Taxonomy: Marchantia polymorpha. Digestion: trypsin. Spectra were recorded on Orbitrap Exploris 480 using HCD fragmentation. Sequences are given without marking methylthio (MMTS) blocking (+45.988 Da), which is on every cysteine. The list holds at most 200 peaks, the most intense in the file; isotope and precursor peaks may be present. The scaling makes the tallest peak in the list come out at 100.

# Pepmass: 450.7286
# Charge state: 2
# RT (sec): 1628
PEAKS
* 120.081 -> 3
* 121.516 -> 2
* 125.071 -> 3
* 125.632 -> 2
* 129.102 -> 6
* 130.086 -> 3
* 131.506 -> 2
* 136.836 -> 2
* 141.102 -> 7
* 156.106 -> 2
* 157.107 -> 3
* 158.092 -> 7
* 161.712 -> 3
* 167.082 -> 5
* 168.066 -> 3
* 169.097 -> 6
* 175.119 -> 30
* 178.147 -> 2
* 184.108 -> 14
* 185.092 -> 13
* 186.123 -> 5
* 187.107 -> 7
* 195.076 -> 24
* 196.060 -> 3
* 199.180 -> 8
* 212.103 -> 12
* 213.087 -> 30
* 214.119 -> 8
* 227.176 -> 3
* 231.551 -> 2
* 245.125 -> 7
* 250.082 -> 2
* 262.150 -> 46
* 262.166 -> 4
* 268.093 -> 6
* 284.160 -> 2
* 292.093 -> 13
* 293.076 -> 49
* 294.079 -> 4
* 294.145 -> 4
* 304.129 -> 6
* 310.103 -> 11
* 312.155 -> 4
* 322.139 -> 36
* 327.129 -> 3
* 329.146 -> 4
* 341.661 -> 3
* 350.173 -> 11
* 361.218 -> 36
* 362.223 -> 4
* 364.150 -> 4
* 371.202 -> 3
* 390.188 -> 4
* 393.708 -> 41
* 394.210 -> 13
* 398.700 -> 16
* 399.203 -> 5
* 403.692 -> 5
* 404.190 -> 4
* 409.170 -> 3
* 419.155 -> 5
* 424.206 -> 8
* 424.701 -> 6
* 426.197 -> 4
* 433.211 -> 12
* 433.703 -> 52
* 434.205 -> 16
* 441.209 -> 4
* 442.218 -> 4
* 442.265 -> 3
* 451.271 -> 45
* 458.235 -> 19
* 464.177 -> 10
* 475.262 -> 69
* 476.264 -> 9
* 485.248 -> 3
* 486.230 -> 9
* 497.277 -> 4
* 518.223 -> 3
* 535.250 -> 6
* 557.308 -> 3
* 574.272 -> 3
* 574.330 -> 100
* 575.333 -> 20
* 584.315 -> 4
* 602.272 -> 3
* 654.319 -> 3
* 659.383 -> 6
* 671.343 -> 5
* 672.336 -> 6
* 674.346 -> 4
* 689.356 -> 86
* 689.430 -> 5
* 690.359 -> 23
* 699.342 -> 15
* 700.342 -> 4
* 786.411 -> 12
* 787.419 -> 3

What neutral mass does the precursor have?
899.443 Da, the result of (m/z minus 1.00728) times 2.

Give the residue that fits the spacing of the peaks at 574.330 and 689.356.
Delta = 115.026; match: aspartate (D) (residue mass 115.027).

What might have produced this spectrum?
NPDVNVSR
Match confidence: secure, 99%

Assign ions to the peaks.
574.33	y_5
689.36	y_6
475.26	y_4
262.15	y_2
393.71	y_7^2+
361.22	y_3
213.09	int(PD)
175.12	y_1
195.08	b_2-NH3
690.36	y_6 isotope
575.33	y_5 isotope
458.24	y_4-NH3
184.11	a_2
394.21	y_7^2+ isotope
185.09	int(PD-CO)
786.41	y_7
212.10	b_2
310.10	b_3-NH3
476.26	y_4 isotope
214.12	int(VN)
245.13	y_2-NH3
187.11	int(VS)
158.09	y_1-NH3
169.10	int(VS-H2O)
672.34	y_6-NH3
671.34	y_6-H2O
186.12	int(VN-CO)
426.20	b_4
362.22	y_3 isotope
312.16	int(PDV)
329.15	int(DVN)
442.22	precursor-NH3^2+
787.42	y_7 isotope
409.17	b_4-NH3
327.13	b_3
157.11	y_1-H2O
557.31	y_5-NH3

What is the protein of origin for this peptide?
Uncharacterized protein (AXG93_3218s1090, A0A176WH35), residues 328 to 335 (not unique: other genes encoding it, 1).

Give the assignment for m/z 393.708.
Assignment for m/z 393.708: y_7^2+, i.e. the last 7 residues (PDVNVSR), charge 2+.

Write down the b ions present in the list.
b2, b3 and b4.